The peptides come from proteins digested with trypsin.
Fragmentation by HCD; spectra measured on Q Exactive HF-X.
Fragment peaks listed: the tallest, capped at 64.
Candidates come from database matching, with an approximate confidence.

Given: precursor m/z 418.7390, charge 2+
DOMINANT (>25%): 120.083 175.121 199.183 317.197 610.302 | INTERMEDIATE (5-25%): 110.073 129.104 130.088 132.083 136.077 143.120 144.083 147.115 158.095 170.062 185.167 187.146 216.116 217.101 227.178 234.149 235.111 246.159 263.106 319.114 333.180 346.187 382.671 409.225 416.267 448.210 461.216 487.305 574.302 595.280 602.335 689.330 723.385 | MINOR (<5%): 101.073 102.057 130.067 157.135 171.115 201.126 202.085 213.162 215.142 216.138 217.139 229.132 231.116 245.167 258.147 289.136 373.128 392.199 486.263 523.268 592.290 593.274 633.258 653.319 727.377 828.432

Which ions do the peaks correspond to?
* 175.121 = y1 +R
* 409.225 = y3 +FS
* 523.268 = y4 +N
* 610.302 = y5 +S
* 723.385 = y6 +I
* 227.178 = b2 +LI
* 158.095 = y1-NH3
* 392.199 = y3-NH3
* 592.290 = y5-H2O
* 593.274 = y5-NH3
* 199.183 = a2
* 201.126 = int(IS)
* 202.085 = int(SN)
* 217.101 = int(FS-H2O)
* 235.111 = int(FS)
* 120.083 = imm(F)

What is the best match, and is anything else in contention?
1) LISNFSR (very strong, 98%)
Likely co-fragmented peptide: FKQTFDAVAAR, 3+, precursor 418.56. Ions: y2 246.159, y3 317.197, y4 416.267, y5 487.305, y6 602.335